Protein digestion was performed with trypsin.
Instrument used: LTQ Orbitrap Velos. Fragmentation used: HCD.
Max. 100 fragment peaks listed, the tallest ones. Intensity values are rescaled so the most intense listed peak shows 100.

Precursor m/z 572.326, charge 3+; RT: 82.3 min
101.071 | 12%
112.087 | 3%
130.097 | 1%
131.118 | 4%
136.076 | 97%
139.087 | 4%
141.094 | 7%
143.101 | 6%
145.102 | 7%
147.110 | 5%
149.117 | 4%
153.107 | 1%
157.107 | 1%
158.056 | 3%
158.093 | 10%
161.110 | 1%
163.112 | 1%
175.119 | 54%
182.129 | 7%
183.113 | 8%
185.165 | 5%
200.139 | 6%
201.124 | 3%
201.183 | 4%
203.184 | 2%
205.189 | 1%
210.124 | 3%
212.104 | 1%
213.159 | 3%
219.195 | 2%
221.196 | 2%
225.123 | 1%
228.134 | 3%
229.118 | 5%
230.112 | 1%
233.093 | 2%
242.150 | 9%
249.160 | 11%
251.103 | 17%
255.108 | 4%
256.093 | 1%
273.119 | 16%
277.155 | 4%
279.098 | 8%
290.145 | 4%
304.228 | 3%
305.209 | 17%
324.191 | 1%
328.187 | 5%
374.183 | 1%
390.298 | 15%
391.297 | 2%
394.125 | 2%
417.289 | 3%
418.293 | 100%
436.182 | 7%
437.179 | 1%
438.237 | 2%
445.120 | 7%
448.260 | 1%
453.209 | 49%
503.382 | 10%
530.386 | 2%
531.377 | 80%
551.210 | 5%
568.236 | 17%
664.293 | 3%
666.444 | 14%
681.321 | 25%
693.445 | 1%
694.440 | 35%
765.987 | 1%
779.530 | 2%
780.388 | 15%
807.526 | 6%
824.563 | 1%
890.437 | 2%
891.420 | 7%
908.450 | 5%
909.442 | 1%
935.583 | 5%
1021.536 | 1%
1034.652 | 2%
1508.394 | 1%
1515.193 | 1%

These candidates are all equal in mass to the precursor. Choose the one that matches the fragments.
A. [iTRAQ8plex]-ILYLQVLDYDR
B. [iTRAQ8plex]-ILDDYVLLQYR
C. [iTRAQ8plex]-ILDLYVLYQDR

Choice A ([iTRAQ8plex]-ILYLQVLDYDR). b and y ions with a match: 14 for A, 3 for B and 4 for C.

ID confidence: confident, 99%
Identified fragments: 101.071 = imm(Q); 112.087 = imm(R-NH3); 136.076 = imm(Y); 157.107 = y(1)-H2O; 158.093 = y(1)-NH3; 175.119 = y(1); 185.165 = internal-VL-CO; 200.139 = internal-QV-CO; 201.124 = internal-LD-CO; 213.159 = internal-VL; 228.134 = internal-QV; 229.118 = internal-LD; 242.150 = internal-LQ; 249.160 = internal-LY-CO; 251.103 = internal-DY-CO; 273.119 = y(2)-NH3; 277.155 = internal-LY; 279.098 = internal-DY; 290.145 = y(2); 305.209 = whole tag; 328.187 = internal-VLD; 390.298 = a(1); 391.297 = a(1)+i; 394.125 = internal-DYD; 418.293 = b(1); 436.182 = y(3)-NH3; 437.179 = y(3)-NH3+i; 453.209 = y(3); 503.382 = a(2); 531.377 = b(2); 551.210 = y(4)-NH3; 568.236 = y(4); 664.293 = y(5)-NH3; 666.444 = a(3); 681.321 = y(5); 694.440 = b(3); 779.530 = a(4); 780.388 = y(6); 807.526 = b(4); 890.437 = y(7)-H2O; 891.420 = y(7)-NH3; 908.450 = y(7); 909.442 = y(7)+i; 935.583 = b(5); 1021.536 = y(8); 1034.652 = b(6)